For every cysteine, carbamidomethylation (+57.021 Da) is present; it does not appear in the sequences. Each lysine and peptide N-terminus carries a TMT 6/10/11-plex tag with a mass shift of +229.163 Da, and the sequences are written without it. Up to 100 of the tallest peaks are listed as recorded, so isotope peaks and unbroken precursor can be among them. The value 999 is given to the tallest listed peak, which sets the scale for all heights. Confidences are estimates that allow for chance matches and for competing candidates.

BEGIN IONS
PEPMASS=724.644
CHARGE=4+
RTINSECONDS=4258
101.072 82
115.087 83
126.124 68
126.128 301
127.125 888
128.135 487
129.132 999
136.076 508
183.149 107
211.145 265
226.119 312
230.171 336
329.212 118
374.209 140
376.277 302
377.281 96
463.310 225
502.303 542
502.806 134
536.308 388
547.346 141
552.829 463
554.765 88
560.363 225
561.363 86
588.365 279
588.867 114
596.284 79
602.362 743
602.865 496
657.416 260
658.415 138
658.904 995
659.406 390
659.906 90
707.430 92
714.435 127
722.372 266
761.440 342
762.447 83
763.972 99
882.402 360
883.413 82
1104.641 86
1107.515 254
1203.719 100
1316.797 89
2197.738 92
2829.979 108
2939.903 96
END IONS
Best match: FKPGDTVIPLYVPQCGECK
How sure: confident
Modified residues: only the fixed ones
Elemental formula: C123[13C]12H214N27[15N]3O35S2
Backbone bonds with an ion: 11 of 18
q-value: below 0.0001
Protein's organism: Danio rerio
Order not fixed by the main ion series: F1-D5, Y11-V12, P13-Q14, G16-E17
Ion assignments:
ion	m/z
Imm-Q	101.072
tag reporter	126.124
tag reporter	126.128
tag reporter	127.125
tag reporter	128.135
tag reporter	129.132
Imm-Y	136.076
int. IP-CO	183.149
int. IP	211.145
int. PQ	226.119
intact tag	230.171
int. PLY	374.209
y1	376.277
y1 isotope	377.281
b5++	502.303
b5++ isotope	502.806
y2	536.308
b6++	552.829
b7++	602.362
b7++ isotope	602.865
b8++	658.904
b8++ isotope	659.406
b8++ 2nd isotope	659.906
b9++	707.430
y4	722.372
b10++	763.972
y5	882.402
y5 isotope	883.413
b6	1104.641
y7	1107.515
b7	1203.719
b8	1316.797

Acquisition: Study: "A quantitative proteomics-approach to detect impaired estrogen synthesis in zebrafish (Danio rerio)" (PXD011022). Species: Danio rerio. Sample details: material: testis; time: 21 days exposure. The digestion used trypsin. Spectra from Q Exactive.